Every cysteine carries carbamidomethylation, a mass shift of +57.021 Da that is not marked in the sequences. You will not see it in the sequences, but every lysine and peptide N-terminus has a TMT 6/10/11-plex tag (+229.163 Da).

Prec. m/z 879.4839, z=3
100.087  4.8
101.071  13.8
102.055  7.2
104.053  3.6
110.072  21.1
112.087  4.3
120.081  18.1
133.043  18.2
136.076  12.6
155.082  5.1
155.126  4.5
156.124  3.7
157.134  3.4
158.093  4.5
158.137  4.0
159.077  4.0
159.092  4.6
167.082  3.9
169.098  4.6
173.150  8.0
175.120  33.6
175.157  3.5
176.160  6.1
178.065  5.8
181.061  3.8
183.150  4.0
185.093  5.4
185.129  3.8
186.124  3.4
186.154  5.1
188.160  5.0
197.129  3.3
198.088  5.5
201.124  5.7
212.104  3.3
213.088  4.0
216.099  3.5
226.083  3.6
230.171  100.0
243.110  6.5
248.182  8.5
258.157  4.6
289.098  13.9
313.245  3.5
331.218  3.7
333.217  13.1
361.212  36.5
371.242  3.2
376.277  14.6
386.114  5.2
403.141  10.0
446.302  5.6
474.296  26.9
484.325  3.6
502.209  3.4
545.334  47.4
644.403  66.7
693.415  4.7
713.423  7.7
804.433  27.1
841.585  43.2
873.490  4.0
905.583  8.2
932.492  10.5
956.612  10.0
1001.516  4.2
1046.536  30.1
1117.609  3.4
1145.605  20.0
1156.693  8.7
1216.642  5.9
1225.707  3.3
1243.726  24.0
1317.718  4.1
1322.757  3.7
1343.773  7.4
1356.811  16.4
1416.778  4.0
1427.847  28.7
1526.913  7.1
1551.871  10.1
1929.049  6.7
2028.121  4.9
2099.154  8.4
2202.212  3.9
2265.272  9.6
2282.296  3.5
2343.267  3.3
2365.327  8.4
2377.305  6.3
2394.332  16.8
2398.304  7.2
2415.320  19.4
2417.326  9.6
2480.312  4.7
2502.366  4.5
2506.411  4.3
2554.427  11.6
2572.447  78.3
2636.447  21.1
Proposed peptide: MIAVCQNVALSAEDKLLM(ox)R - secure, 99%
Modified residues: oxidation on M18; Elemental formula: C107[13C]8H200N28[15N]2O33S3; Error: +1.3 ppm; Bonds covered: 12 of 18; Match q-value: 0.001; Source protein: Large ribosomal subunit protein uL10m (MRPL10, Q7Z7H8); Residues: 95-113; Order taken from the database: L10-D14, K15-L16, L17-M18
Annotated peaks:
101.071  imm. Q
102.055  imm. E
104.053  imm. M
112.087  imm. R-NH3
133.043  imm. C(cam)
158.093  y1-NH3
175.120  y1
230.171  cleaved tag
258.157  y2-CH4SO
333.217  a1
361.212  b1
371.242  y3-CH4SO
403.141  int. CQN
446.302  a2
474.296  b2
484.325  y4-CH4SO
502.209  int. VCQN
545.334  b3
644.403  b4
804.433  b5
841.585  y5-CH4SO
873.490  precursor-H2O+++
905.583  y5
932.492  b6
956.612  y6-CH4SO
1046.536  b7
1117.609  a8
1145.605  b8
1156.693  y8-CH4SO
1216.642  b9
1243.726  y9-CH4SO
1356.811  y10-CH4SO
1427.847  y11-CH4SO
1526.913  y12-CH4SO
1929.049  y15-CH4SO
2028.121  y16-CH4SO
2099.154  y17-CH4SO
2202.212  b16
2636.447  precursor

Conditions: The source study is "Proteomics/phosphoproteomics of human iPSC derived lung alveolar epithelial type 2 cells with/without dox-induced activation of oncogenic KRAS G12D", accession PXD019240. Sample species: Homo sapiens. Recorded for this sample: strain: iPSC line with NKX2-1 GFP and SFTPC tdTomato reporters; material: iPSC-derived alveolar epithelial type 2 cells; genotype: doxycycline-inducible KRAS G12D in AAVS1; extract: whole proteome; tmt mix: doxycycline vs vehicle. Cleaved with trypsin. The spectra were recorded on Q Exactive HF-X. The peak lists were processed by MaxQuant, which moves fragments of known charge to their 1+ m/z.